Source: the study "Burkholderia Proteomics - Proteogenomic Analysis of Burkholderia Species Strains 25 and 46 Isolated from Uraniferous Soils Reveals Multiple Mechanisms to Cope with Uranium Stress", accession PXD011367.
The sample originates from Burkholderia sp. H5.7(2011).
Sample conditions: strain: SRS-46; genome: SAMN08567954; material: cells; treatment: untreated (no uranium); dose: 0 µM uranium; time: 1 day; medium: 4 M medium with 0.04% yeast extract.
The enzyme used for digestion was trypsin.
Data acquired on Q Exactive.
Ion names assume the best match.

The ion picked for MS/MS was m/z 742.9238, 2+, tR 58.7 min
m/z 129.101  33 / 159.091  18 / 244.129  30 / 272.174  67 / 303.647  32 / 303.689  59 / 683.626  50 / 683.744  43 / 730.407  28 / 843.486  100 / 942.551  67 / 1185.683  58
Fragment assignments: 730.407 = y6, 843.486 = y7, 942.551 = y8, 1185.683 = y10, 272.174 = a2, 244.129 = internal DK, 159.091 = immonium W
Candidate peptides:
1) WIDKVLELALER	probable
PTMs: none
Precursor error: -4.6 ppm
Explained intensity: 63%
Bonds covered: 4 of 11
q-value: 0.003